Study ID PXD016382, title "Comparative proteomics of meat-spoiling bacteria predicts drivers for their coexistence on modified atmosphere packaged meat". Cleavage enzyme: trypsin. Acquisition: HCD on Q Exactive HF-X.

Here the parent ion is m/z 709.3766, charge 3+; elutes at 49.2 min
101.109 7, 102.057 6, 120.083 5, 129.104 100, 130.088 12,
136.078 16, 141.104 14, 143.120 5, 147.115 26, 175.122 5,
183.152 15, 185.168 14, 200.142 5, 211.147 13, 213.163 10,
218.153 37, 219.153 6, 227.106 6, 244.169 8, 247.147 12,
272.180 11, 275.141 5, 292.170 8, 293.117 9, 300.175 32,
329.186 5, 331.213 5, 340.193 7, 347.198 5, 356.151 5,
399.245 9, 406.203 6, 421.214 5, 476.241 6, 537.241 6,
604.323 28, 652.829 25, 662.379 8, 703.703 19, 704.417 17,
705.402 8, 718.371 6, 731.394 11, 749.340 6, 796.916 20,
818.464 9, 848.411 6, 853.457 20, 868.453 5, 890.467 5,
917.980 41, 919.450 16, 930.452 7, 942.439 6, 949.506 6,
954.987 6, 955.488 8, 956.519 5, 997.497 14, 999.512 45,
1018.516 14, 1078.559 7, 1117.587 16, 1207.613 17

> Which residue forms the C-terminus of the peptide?
That is lysine (K).

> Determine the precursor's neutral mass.
2125.108 Da; that is (m/z − 1.00728) times 3.

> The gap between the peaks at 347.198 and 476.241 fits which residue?
Gap 129.043: glutamate (E), residue mass 129.043.

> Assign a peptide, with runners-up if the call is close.
KYEIMYIVRPDIEEEAK (confidence 0.99)

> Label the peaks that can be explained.
y1	147.115
y2	218.153
y3	347.198
y4	476.241
y6	718.371
y8	930.452
y12++	731.394
y13++	796.916
y14++	853.457
y15++	917.980
y16++	999.512
b2	292.170
b3	421.214
b14++	890.467
b15++	954.987
y1-H2O	129.104
y1-NH3	130.088
y2-H2O	200.142
y3-H2O	329.186
b2-NH3	275.141
a1	101.109
p-NH3+++	703.703
int. YEI	406.203
E immonium	102.057
Y immonium	136.078
b15++ 13C	955.488
Probably co-isolated: IWVVAVDEETQK, 2+, precursor 708.88. Ions: b2 300.175, b3 399.245, y6 749.340, y7 848.411, y8 919.450, y9 1018.516, y10 1117.587